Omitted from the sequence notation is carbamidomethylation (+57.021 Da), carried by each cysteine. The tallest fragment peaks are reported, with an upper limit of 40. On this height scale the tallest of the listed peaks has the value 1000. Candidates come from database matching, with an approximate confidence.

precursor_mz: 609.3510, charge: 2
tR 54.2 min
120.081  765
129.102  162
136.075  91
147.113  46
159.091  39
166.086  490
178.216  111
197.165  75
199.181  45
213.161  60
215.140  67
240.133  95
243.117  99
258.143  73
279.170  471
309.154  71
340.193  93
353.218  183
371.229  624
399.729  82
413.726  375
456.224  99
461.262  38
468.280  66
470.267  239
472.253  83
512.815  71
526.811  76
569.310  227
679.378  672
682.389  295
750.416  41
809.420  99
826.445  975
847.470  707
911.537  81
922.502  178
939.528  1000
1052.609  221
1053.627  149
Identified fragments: b8 = 939.528; b7 = 826.445; immonium F = 120.081; y7 = 847.470; b6 = 679.378; b3 = 371.229; y1 = 166.086; y2 = 279.170; b7++ = 413.726; internal PPNFLL = 682.389; b8++ = 470.267; internal PPNFL = 569.310; b9 = 1052.609; b3-H2O = 353.218; b8-NH3 = 922.502; b9 iso1 = 1053.627; internal PPNF = 456.224; b7-NH3 = 809.420; b2-H2O = 240.133; b6++ = 340.193; internal PNFL = 472.253; a8 = 911.537; b9++ = 526.811; b2 = 258.143; internal PPN = 309.154; b4 = 468.280; y6 = 750.416; b8-H2O++ = 461.262
Proposed peptide: KEIPPNFLLF, near certain
Molecular formula: C61H92N12O14 | Error: +1.5 ppm | Matched intensity: 90% | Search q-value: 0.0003 | Neutral mass: 1216.687 Da | Peptide ends: one end was not made by the enzyme

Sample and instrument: The sample: run type: standard; material: synthetic tryptic peptide pool. These are HCD spectra acquired on Orbitrap Fusion ETD. The sample consists of synthetic peptides.